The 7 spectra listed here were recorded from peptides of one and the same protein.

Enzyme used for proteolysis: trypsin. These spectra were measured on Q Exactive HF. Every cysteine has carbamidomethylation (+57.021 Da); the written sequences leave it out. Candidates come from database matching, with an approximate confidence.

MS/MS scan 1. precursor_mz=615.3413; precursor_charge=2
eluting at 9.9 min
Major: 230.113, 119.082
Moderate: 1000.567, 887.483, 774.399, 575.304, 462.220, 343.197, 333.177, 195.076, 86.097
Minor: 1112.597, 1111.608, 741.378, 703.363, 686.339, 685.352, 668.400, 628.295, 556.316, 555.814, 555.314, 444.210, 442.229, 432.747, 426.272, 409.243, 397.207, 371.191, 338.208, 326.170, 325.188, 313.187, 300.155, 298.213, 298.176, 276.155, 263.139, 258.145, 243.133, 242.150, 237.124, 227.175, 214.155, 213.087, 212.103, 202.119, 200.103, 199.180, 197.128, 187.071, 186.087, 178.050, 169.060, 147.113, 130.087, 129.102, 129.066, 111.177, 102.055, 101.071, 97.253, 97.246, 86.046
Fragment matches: L/I immonium = 86.097; Q immonium = 101.071; E immonium = 102.055; y1-H2O = 129.102; y1-NH3 = 130.087; y1 = 147.113; internal EG-H2O = 169.060; internal EG = 187.071; internal LL-CO = 199.180; internal AQ = 200.103; a2 = 202.119; b2-H2O = 212.103; b2-NH3 = 213.087; internal QL-CO = 214.155; internal LL = 227.175; b2 = 230.113; internal QL = 242.150; internal LE = 243.133; y2-H2O = 258.145; y2 = 276.155; internal LLA = 298.213; internal LEG = 300.155; internal LAQ = 313.187; b3-H2O = 325.188; b3-NH3 = 326.170; y3 = 333.177; b3 = 343.197; internal QLE = 371.191; internal QLLA = 426.272; internal AQLE = 442.229; y4-H2O = 444.210; y4 = 462.220; y10-H2O²⁺ = 555.814; y10-H2O²⁺ iso1 = 556.316; y5 = 575.304; y6-H2O = 685.352; y6-NH3 = 686.339; y6 = 703.363; y7 = 774.399; y8 = 887.483; y9 = 1000.567; y10-NH3 = 1111.608
Candidates: {"TQLLAQLEGEK": 0.99}

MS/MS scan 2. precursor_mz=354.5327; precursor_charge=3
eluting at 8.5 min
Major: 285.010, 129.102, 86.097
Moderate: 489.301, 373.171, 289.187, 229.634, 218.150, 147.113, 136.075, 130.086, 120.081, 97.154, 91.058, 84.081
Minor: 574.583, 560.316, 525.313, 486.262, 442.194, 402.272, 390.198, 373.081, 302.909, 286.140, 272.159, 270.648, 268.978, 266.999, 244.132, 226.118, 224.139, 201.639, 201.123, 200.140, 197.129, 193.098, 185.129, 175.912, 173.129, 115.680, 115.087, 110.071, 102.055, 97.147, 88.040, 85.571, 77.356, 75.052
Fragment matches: K-NH3 immonium = 84.081; L/I immonium = 86.097; a1 = 88.040; E immonium = 102.055; y1-H2O = 129.102; y1-NH3 = 130.086; y1 = 147.113; internal LA = 185.129; y2-H2O = 200.140; y2-NH3 = 201.123; y4²⁺ = 201.639; y2 = 218.150; b2-H2O = 226.118; b2 = 244.132; y3-NH3 = 272.159; y3 = 289.187; b3 = 373.171; y4 = 402.272; y5 = 489.301
Candidates: {"DKEISSLAAK": 0.99}

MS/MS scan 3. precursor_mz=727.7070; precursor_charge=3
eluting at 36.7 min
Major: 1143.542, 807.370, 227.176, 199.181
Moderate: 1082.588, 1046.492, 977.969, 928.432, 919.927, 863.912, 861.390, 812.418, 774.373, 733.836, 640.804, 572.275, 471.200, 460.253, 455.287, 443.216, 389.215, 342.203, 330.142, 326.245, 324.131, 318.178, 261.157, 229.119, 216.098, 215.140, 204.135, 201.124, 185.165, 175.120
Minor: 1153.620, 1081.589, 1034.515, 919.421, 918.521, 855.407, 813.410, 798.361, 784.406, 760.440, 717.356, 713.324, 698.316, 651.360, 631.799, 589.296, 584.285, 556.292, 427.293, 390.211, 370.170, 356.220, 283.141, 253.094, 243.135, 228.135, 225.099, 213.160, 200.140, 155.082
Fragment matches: internal PG = 155.082; internal LV-CO = 185.165; a2 = 199.181; internal VE-CO = 201.124; y2 = 204.135; internal LV = 213.160; internal EI-CO = 215.140; internal QS = 216.098; internal DH-CO = 225.099; b2 = 227.176; internal VE = 229.119; internal EI = 243.135; internal DH = 253.094; y3 = 261.157; internal PGQ = 283.141; y4 = 318.178; internal ADH = 324.131; b3 = 326.245; internal GQSG = 330.142; internal LVE = 342.203; internal PGQS = 370.170; y5 = 389.215; a4 = 427.293; b4 = 455.287; y6 = 460.253; internal FADH = 471.200; y14²⁺ = 572.275; y7 = 589.296; y15-H2O²⁺ = 631.799; y15²⁺ = 640.804; y16²⁺ = 698.316; y9 = 717.356; y17²⁺ = 733.836; y10 = 774.373; y18-H2O²⁺ = 798.361; y18²⁺ = 807.370; y19-NH3²⁺ = 855.407; y19²⁺ = 863.912; y20-H2O²⁺ = 919.421; y20-NH3²⁺ = 919.927; y20²⁺ = 928.432; y21²⁺ = 977.969; y22²⁺ = 1034.515; y13 = 1046.492; y14 = 1143.542
Candidates: {"LLVEIFADHPGQSGGAEAAGGGK": 0.99}

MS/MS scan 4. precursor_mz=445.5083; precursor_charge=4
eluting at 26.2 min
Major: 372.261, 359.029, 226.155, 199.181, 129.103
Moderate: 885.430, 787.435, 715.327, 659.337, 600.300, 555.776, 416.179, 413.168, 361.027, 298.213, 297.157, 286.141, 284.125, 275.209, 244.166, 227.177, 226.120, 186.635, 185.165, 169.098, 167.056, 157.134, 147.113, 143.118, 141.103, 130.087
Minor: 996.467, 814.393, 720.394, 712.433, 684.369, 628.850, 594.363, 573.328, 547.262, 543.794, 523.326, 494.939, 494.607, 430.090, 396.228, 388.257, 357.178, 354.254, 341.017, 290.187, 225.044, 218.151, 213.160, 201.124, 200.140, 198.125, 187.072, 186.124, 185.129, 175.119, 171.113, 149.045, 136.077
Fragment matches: y1-H2O = 129.103; y1-NH3 = 130.087; y1 = 147.113; y3²⁺ = 186.635; a2 = 199.181; b2 = 227.177; y2 = 275.209; internal AVD = 286.141; internal APQ = 297.157; b3 = 298.213; y3-H2O = 354.254; internal AVDA = 357.178; y3 = 372.261; internal PQAV = 396.228; internal KGDD = 416.179; y14³⁺ = 494.607; y14³⁺ iso1 = 494.939; b5 = 523.326; y10²⁺ = 543.794; b6 = 594.363; y12²⁺ = 628.850; y6 = 659.337; y13-NH3²⁺ = 684.369; y7 = 787.435
Candidates: {"ILAPQAVDALKGDDPKK": 0.99}

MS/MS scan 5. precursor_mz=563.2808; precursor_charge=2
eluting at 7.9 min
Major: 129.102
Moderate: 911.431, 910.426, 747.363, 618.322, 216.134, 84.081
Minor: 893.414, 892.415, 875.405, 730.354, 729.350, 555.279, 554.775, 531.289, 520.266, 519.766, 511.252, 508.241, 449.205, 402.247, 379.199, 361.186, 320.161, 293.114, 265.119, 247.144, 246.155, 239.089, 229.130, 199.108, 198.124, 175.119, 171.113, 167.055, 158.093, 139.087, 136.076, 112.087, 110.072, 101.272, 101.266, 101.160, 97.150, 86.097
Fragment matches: K-NH3 immonium = 84.081; R-NH3 immonium = 112.087; Y immonium = 136.076; y1-NH3 = 158.093; internal VA = 171.113; y1 = 175.119; b2-H2O = 198.124; b2-NH3 = 199.108; b2 = 216.134; y2-NH3 = 229.130; y2 = 246.155; internal YE-CO = 265.119; internal YE = 293.114; b3-H2O = 361.186; b3 = 379.199; y4 = 402.247; b4 = 508.241; y9-NH3²⁺ = 511.252; y9²⁺ = 519.766; y5 = 531.289; y6 = 618.322; y7-H2O = 729.350; y7 = 747.363; y8-H2O = 892.415; y8 = 910.426
Candidates: {"SKYESEGVAR": 0.99}

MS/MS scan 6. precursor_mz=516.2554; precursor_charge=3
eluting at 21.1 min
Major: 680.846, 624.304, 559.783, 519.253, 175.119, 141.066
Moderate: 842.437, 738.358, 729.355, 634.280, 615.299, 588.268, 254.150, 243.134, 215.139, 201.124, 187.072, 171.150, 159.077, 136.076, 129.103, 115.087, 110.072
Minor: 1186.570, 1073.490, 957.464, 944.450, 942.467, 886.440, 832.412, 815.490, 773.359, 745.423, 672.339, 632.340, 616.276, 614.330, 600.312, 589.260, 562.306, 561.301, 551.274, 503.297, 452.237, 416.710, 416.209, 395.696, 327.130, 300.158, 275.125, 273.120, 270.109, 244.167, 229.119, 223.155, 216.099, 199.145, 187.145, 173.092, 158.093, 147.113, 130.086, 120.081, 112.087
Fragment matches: R-NH3 immonium = 112.087; y1-NH3 = 158.093; a2 = 159.077; y1 = 175.119; b2 = 187.072; internal DL-CO = 201.124; internal LE-CO = 215.139; internal SQ = 216.099; internal DL = 229.119; internal LE = 243.134; y2-NH3 = 273.120; b3 = 300.158; y6²⁺ = 395.696; y7²⁺ = 452.237; y4 = 519.253; y9-NH3²⁺ = 551.274; y9²⁺ = 559.783; y10-H2O²⁺ = 615.299; y5-H2O = 616.276; y10²⁺ = 624.304; y5 = 634.280; y11-NH3²⁺ = 672.339; y11²⁺ = 680.846; y12-H2O²⁺ = 729.355; y12²⁺ = 738.358; y6-NH3 = 773.359; y7-NH3 = 886.440
Candidates: {"ADLESQLRDTQDR": 0.99}

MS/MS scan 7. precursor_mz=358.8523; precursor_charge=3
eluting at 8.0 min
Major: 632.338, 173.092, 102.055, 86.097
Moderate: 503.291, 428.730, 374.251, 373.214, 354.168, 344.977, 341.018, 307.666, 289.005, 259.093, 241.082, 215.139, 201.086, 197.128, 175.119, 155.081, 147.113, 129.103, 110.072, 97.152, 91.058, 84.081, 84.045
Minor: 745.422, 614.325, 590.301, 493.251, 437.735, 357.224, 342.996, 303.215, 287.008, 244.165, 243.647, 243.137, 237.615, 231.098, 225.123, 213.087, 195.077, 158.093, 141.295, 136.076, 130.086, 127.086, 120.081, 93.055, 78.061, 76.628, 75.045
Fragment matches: E-H2O immonium = 84.045; K-NH3 immonium = 84.081; L/I immonium = 86.097; E immonium = 102.055; y1-NH3 = 158.093; a2 = 173.092; y1 = 175.119; b2 = 201.086; internal EE-CO = 231.098; internal EE-H2O = 241.082; internal EE = 259.093; y2 = 303.215; y5-H2O²⁺ = 307.666; y3-NH3 = 357.224; y6²⁺ = 373.214; y3 = 374.251; y7-H2O²⁺ = 428.730; y7²⁺ = 437.735; y8-H2O²⁺ = 493.251; y4 = 503.291; y5-H2O = 614.325; y5 = 632.338; y6 = 745.422
Candidates: {"AEELEEAKR": 0.99}

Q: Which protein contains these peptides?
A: Myosin heavy chain isoform L (Mhc, A0A1B1NJ80, Locusta migratoria).